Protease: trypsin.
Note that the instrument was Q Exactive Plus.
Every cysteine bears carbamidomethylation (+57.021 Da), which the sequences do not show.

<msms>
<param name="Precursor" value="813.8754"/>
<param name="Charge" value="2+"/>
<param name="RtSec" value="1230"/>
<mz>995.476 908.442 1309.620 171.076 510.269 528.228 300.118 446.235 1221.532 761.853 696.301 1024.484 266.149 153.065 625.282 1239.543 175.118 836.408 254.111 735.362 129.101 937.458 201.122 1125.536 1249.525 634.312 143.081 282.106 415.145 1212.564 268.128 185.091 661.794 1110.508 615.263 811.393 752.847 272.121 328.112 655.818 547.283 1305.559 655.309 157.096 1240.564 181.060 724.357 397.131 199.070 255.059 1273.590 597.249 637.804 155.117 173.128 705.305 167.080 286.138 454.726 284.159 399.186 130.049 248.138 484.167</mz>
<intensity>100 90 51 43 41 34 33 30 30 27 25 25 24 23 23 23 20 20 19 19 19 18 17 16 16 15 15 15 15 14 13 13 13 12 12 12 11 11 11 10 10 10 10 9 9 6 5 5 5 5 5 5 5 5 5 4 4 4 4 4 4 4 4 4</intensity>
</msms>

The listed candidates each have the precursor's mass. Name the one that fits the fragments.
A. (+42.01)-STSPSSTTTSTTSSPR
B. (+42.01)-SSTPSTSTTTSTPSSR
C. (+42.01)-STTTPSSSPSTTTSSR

Choice B, (+42.01)-SSTPSTSTTTSTPSSR.

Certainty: near certain
Assigned peaks:
* 175.12 = y1+
* 446.24 = y4+
* 547.28 = y5+
* 634.31 = y6+
* 735.36 = y7+
* 836.41 = y8+
* 937.46 = y9+
* 1024.48 = y10+
* 1125.54 = y11+
* 1212.56 = y12+
* 1309.62 = y13+
* 655.31 = y13++
* 130.05 = b1+
* 199.07 = b2-H2O+
* 300.12 = b3-H2O+
* 254.11 = internal-PSS-H2O
* 268.13 = internal-STP-H2O
* 272.12 = internal-PSS
* 286.14 = internal-STP